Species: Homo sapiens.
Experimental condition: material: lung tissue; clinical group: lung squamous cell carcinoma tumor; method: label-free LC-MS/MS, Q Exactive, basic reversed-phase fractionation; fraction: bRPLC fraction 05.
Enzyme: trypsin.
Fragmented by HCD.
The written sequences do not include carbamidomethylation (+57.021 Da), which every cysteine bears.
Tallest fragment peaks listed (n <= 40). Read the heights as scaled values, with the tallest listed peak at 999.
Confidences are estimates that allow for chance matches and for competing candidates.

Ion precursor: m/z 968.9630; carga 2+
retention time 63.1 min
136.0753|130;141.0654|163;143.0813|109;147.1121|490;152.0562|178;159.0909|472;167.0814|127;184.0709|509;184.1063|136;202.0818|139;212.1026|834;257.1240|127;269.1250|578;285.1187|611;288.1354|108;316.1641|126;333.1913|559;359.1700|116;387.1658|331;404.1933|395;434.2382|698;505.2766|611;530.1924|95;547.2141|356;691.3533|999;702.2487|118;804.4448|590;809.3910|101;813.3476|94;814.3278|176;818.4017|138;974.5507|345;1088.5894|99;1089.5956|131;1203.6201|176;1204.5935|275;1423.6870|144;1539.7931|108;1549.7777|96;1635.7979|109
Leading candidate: [+43.0058]-ASTPNGYDNGIIWATWK
How sure: 0.99
Formula: C88H125N23O27
Share of listed intensity explained: 77%
Backbone bonds with an ion: 11 of 16
Protein: Fibrinogen gamma chain (FGG, P02679)
Residues: 383-399
Taxon: Homo sapiens
Measured neutral mass: 1935.911 Da
Order taken from the database: A1-S2, T3-N5, G6-Y7, G10-I11
Peak annotations:
ion	m/z
y1	147.1121
y2	333.1913
y3	434.2382
y4	505.2766
y5	691.3533
y6	804.4448
y8	974.5507
y9	1088.5894
y10	1203.6201
y12	1423.6870
b2	202.0818
y2-NH3	316.1641
y14-NH3++	809.3910
b2-H2O	184.0709
b3-H2O	285.1187
internal-PN-CO	184.1063
internal-PN	212.1026
internal-PNG	269.1250
internal-TW	288.1354
internal-WAT	359.1700
internal-PNGYD	547.2141
Y immonium	136.0753
W immonium	159.0909
y9 13C	1089.5956